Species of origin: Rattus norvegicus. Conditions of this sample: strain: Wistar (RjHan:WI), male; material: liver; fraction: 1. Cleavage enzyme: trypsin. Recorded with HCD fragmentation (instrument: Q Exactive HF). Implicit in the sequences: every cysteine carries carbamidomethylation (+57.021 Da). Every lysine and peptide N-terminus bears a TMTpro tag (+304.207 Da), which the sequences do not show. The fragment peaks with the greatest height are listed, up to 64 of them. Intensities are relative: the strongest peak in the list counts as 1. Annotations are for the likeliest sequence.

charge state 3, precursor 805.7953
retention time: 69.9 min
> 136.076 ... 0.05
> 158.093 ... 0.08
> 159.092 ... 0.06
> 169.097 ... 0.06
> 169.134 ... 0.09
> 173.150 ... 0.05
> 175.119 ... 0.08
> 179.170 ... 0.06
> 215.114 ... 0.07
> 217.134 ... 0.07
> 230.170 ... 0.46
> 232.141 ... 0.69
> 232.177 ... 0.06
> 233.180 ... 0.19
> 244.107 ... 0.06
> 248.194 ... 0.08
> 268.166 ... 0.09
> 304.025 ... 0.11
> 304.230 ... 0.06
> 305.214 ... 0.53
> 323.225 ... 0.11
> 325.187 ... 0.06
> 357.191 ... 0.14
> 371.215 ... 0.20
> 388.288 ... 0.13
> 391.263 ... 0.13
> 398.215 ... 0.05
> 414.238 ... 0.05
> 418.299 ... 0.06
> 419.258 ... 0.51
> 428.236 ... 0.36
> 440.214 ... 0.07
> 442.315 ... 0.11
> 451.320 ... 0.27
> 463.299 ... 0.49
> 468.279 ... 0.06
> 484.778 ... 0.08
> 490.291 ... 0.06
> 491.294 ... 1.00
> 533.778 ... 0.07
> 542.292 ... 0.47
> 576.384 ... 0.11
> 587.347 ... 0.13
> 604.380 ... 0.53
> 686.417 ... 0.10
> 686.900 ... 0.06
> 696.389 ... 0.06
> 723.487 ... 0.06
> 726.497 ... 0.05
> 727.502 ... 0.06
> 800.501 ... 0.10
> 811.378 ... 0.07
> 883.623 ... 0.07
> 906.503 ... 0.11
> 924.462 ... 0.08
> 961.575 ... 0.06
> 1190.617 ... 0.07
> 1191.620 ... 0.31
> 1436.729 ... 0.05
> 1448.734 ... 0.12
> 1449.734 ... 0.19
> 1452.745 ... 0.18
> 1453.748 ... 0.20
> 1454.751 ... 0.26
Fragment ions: y(1) +K (451.320), y(2) +K (883.623), y(2)(2+) (442.315), y(7)(2+) (686.900), y(11)(2+) (906.503), b(1) +W (491.294), b(2) +L (604.380), b(4) +PV (800.501), a(1) (463.299), a(2) (576.384), internal PVQ (325.187), internal PVQD (440.214), immonium W (159.092), whole tag (305.214)
Leading candidate: WLPVQDSGTEDKK (firm)
Modified residues: only the fixed ones | Chemical formula: C90[13C]21H178N20[15N]6O32 | Bond coverage: 6 of 12 | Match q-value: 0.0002 | Source protein: Signal peptidase complex subunit 1 (Spcs1, D3ZFK5) | Position in protein: 137-149 | Protein's organism: Rattus norvegicus